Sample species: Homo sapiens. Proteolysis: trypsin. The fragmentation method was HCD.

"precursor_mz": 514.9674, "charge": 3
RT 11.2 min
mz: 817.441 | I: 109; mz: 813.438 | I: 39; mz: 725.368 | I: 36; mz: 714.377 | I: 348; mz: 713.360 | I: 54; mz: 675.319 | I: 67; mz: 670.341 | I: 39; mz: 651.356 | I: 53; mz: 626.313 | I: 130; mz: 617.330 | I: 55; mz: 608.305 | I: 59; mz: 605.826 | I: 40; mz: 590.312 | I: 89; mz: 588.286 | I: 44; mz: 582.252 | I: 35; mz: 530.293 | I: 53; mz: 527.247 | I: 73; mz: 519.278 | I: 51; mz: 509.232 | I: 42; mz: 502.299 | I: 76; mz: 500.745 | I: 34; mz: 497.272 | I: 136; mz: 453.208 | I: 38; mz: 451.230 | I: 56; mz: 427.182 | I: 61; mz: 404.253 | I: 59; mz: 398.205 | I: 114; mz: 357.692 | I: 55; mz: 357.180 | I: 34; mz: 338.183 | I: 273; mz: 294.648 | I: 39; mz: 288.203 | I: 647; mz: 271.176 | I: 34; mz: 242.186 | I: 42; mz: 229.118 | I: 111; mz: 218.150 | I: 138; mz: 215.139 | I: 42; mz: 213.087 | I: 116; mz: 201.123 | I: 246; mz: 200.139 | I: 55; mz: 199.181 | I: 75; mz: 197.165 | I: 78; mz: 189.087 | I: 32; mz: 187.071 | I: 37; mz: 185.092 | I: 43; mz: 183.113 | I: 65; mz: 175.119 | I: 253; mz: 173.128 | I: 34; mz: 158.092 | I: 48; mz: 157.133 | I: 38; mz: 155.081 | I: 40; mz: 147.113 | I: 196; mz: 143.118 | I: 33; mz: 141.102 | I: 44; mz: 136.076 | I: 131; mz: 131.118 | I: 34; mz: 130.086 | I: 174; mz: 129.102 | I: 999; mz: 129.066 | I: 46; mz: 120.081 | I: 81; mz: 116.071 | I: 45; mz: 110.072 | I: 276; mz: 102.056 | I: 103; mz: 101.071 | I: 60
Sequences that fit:
  KLLEGGKGGIADSVAK [99%]
Mods: none | Formula: C67H119N19O22 | Theoretical neutral mass: 1541.8777 Da | Precursor error: +1.7 ppm | Matched intensity: 35% | Bond coverage: 8 of 15 | Organism: Homo sapiens | Observed mass: 1541.880 Da | Residues whose order the peaks leave open: K1-L2, L3-E4, G5-K7, G8-I10, S13-V14
Ions assigned: 102.056 = E immonium; 129.102 = y1-H2O; 130.086 = y1-NH3; 147.113 = y1; 200.139 = y2-H2O; 201.123 = y2-NH3; 218.150 = y2; 242.186 = b2; 404.253 = y4; 519.278 = y5; 530.293 = y12^2; 590.312 = y6; 651.356 = y14^2; 817.441 = y9